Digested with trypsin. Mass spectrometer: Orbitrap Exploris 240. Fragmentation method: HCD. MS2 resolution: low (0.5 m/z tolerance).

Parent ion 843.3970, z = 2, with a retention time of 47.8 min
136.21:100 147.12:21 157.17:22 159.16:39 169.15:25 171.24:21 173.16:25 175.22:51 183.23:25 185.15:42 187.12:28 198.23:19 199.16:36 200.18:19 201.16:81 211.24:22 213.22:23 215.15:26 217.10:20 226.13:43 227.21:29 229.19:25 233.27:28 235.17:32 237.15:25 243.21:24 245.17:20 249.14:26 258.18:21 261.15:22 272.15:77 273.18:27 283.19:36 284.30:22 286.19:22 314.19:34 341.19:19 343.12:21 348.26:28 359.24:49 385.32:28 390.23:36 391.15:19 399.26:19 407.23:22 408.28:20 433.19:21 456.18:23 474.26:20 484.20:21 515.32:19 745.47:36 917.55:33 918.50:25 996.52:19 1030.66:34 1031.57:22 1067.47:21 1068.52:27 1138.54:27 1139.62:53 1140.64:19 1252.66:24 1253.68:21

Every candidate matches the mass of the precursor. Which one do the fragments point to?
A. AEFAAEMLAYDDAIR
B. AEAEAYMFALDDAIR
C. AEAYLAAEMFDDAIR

Candidate C.

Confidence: almost certain, 99%
What each peak is: 136.21 (immonium Y), 157.17 (y1-H2O), 173.16 (a2), 175.22 (y1), 201.16 (b2), 272.15 (b3), 341.19 (y3-H2O), 359.24 (y3), 407.23 (a4), 474.26 (y4), 996.52 (y8), 1067.47 (y9), 1138.54 (y10)